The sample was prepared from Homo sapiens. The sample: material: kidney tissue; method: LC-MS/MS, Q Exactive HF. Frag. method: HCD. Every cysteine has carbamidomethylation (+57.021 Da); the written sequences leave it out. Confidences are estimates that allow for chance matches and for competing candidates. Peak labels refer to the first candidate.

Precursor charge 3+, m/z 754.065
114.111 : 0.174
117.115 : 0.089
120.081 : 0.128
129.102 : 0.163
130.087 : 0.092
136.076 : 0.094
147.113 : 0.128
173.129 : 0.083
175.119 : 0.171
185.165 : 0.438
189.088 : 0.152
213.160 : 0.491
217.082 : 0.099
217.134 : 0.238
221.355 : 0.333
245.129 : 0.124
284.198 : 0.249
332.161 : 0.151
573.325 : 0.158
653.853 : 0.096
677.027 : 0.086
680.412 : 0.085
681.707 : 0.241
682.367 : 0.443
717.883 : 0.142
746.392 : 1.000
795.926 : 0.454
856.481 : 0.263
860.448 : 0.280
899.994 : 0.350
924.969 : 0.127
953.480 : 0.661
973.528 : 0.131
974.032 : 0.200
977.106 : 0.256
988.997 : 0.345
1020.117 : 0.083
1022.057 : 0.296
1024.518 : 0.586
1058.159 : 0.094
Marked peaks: y1 +R = 175.119 | y15++ = 653.853 | y16++ +G = 682.367 | y17++ +A = 717.883 | y18++ +G = 746.392 | y19++ +V = 795.926 | y20++ +E = 860.448 | y21++ +E = 924.969 | y22++ +G = 953.480 | y23++ +A = 988.997 | y24++ +A = 1024.518 | b2 +VL = 213.160 | b3 +A = 284.198 | a2 = 185.165
Top candidate: VLAAGEEVGAGGGPGGGRPGAGTPLR [90%]
Chemical formula: C95H158N32O32; Bond coverage: 11 of 25; From protein: Tumor protein p63-regulated gene 1-like protein (TPRG1L, Q5T0D9); Species: Homo sapiens; Observed mass: 2259.173 Da; Order not shown by the fragments: V1-L2, G12-L25